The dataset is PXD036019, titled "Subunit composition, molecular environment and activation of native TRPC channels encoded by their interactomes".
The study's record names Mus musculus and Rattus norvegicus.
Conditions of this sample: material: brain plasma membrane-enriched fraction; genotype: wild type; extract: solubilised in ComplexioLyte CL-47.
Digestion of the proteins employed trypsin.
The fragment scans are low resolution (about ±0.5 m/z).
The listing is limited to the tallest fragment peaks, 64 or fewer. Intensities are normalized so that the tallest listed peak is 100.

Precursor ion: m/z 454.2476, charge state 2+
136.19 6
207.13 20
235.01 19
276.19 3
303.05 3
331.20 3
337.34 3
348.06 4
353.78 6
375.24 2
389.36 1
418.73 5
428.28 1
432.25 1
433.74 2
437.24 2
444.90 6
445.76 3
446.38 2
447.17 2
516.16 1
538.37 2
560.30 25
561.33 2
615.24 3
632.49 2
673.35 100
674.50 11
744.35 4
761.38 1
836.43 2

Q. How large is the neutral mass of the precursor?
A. By the relation M = (m/z − 1.00728) × 2, M is 906.481 Da.

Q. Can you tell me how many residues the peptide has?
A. 8 residues long.

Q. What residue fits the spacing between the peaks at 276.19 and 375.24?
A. A difference of 99.05 is observed; it matches valine (V), residue mass 99.07.

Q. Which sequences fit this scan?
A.
1. AYLNAVEK (prob. 0.99)

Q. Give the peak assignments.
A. 276.19 is y2, 375.24 is y3, 560.30 is y5, 673.35 is y6, 337.34 is y6^2, 418.73 is y7^2, 235.01 is b2, 348.06 is b3, 761.38 is b7, 428.28 is y4-H2O, 331.20 is b3-NH3, 615.24 is b6-NH3, 744.35 is b7-NH3, 207.13 is a2, 136.19 is imm. Y, 561.33 is y5 M+1, 674.50 is y6 M+1